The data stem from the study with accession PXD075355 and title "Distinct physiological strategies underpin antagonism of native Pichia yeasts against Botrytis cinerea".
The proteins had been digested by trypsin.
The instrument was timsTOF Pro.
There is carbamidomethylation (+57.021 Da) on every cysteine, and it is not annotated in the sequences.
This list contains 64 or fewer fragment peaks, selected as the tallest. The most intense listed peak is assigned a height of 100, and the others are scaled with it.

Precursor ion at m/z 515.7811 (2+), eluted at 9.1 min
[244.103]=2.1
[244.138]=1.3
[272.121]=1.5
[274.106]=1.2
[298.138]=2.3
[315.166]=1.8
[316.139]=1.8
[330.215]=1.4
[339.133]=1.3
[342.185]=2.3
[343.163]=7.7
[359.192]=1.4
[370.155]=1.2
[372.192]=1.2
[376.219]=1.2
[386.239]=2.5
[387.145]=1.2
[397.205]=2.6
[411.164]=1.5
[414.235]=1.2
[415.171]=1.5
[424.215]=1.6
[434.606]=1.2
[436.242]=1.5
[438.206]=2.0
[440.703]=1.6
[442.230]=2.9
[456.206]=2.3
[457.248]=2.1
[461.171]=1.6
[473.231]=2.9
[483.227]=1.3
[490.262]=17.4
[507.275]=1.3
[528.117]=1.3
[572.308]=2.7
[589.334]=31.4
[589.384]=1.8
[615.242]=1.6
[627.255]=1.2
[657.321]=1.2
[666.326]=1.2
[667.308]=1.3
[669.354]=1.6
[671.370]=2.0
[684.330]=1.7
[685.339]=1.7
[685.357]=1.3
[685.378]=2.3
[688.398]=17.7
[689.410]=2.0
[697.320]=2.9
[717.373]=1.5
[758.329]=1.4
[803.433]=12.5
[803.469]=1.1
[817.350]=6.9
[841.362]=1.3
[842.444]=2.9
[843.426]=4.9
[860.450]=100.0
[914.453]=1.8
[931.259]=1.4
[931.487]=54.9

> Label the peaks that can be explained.
315.166 is a4, 343.163 is b4, 359.192 is y3-NH3, 376.219 is y3, 414.235 is a5, 424.215 is b5-H2O, 442.230 is b5, 457.248 is y9-H2O 2+, 473.231 is y4-NH3, 490.262 is y4, 507.275 is parent-NH3 2+, 572.308 is y5-NH3, 589.334 is y5, 671.370 is y6-NH3, 688.398 is y6, 803.433 is y7, 842.444 is y8-H2O, 843.426 is y8-NH3, 860.450 is y8, 914.453 is y9-NH3, 931.487 is y9

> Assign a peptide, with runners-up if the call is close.
1. VAGDVVNQTK (99%)